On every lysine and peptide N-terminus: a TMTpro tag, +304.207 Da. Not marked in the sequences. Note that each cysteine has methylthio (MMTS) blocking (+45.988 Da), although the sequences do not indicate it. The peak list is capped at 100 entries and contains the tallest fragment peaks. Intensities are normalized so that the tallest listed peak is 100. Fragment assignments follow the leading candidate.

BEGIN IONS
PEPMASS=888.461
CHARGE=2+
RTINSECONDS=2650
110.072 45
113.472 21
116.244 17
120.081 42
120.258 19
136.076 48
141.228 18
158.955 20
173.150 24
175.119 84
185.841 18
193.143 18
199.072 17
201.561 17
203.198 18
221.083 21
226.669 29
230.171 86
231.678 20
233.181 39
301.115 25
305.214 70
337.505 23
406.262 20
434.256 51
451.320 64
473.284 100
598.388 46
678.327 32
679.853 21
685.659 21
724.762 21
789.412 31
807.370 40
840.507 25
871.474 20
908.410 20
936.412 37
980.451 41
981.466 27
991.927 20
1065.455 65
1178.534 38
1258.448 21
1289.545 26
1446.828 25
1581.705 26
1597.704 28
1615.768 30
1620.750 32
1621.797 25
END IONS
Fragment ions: 451.320 y1; 598.388 y2; 840.507 y4; 434.256 b1; 678.327 b3; 807.370 b4; 936.412 b5; 1065.455 b6; 1178.534 b7; 406.262 a1; 908.410 a5; 120.081 immonium F; 305.214 intact tag
Assignment: EEDEEELFK, 0.99
Modifications: only the fixed ones; Elemental formula: C66[13C]14H124N12[15N]4O28; Share of listed intensity explained: 32%; Backbone bonds with an ion: 7 of 8; Source protein: Ran-specific GTPase-activating protein (RANBP1, P43487); Residues: 42-50; Protein's organism: Homo sapiens; Observed mass: 1774.907 Da; Specificity: one end was not made by the enzyme

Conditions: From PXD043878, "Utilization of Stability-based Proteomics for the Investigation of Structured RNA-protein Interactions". The analysed material came from Homo sapiens. LNCaP nuclear lysates treated with RNA ligands; SPROX, TPP or triple helix pulldown; iFASP digestion, TMT 16-plex labelling, offline C18 cleanup; LC-MS/MS on Orbitrap Exploris 480. Experimental condition: strain: LNCaP; material: nuclear lysate. Cleavage enzyme: trypsin. Instrument: Orbitrap Exploris 480 (fragmentation by HCD).